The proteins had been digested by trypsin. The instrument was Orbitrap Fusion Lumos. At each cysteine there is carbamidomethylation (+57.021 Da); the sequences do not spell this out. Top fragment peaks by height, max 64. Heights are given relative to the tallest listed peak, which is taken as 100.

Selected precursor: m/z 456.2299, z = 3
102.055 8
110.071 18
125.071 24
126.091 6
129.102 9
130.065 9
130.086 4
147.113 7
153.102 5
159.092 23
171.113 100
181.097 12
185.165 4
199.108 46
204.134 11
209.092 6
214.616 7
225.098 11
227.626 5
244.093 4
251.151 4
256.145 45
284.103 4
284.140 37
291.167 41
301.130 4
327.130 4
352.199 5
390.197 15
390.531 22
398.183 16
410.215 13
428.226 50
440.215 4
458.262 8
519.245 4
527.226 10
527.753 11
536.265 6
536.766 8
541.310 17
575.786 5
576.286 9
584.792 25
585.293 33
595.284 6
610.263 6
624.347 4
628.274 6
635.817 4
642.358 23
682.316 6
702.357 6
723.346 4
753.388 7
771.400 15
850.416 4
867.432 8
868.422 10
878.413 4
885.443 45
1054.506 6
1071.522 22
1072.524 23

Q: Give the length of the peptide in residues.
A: A total of 12 residues.

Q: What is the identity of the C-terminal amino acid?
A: K (lysine).

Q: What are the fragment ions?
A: 102.06 = Imm-E, 110.07 = Imm-H, 129.10 = y1-H2O, 130.09 = y1-NH3, 147.11 = y1, 159.09 = Imm-W, 171.11 = a2, 181.10 = b2-H2O, 199.11 = b2, 204.13 = y2, 214.62 = y4++, 225.10 = int(HS), 244.09 = int(NE), 251.15 = int(IH), 256.15 = int(PW-CO), 284.14 = int(PW), 291.17 = y3, 301.13 = int(WN), 352.20 = int(TIH), 390.20 = y10+++, 390.53 = y10+++ M+1, 398.18 = int(PWN), 410.22 = y4-H2O, 428.23 = y4, 527.23 = int(PWNE), 527.75 = y9-NH3++, 536.27 = y9++, 541.31 = y5, 575.79 = y10-H2O++, 584.79 = y10++, 585.29 = y10++ M+1, 624.35 = y6-H2O, 628.27 = int(PWNET), 642.36 = y6, 753.39 = y7-H2O, 771.40 = y7, 867.43 = y8-H2O, 868.42 = y8-NH3, 885.44 = y8, 1071.52 = y9, 1072.52 = y9 M+1

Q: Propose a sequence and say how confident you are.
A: PTPWNETIHSGK
Est. probability: 99%